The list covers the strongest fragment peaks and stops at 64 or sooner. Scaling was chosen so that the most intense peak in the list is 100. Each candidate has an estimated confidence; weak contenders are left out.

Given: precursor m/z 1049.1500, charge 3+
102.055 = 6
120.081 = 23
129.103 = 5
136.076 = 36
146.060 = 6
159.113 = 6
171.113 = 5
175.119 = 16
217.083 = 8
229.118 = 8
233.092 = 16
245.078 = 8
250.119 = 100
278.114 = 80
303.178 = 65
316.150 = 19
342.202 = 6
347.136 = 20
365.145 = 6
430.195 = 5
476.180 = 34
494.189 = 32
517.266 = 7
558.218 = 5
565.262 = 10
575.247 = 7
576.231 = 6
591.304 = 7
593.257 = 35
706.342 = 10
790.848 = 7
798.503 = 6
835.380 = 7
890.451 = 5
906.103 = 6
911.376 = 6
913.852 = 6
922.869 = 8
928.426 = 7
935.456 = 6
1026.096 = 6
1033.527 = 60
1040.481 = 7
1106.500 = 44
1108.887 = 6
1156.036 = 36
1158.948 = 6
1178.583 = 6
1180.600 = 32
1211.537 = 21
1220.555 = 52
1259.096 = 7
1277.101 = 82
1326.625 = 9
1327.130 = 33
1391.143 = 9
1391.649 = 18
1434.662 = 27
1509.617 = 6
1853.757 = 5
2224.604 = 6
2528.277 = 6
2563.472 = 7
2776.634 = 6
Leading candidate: NYSEVIEVDESDVEEDIFPTTSKTDQR - good, 90%
Modifications: none
Calculated monoisotopic mass: 3144.4259 Da
Bond coverage: 11 of 26
Protein's organism: Homo sapiens
Peaks accounted for: 175.12 (y1); 303.18 (y2); 1033.53 (y9); 517.27 (y9++); 1180.60 (y10); 1106.50 (y19++); 1156.04 (y20++); 1220.56 (y21++); 1277.10 (y22++); 1326.63 (y23++); 1391.14 (y24++); 1434.66 (y25++); 278.11 (b2); 365.15 (b3); 494.19 (b4); 593.26 (b5); 706.34 (b6); 835.38 (b7); 1040.48 (y18-NH3++); 1211.54 (y21-H2O++); 347.14 (b3-H2O); 476.18 (b4-H2O); 575.25 (b5-H2O); 576.23 (b5-NH3); 250.12 (a2); 565.26 (a5); 217.08 (SE internal); 229.12 (EV internal); 245.08 (DE internal); 316.15 (SEV internal); 342.20 (EVI internal); 102.06 (immonium E); 120.08 (immonium F); 136.08 (immonium Y); 1391.65 (y24++ 13C)

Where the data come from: The sample was sourced from Homo sapiens. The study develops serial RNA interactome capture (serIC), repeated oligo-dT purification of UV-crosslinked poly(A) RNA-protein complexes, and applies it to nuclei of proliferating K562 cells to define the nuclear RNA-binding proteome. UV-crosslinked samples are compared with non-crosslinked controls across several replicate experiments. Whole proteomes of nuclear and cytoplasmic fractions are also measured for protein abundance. The peptides result from digestion with trypsin. For these spectra the fragmentation method was HCD.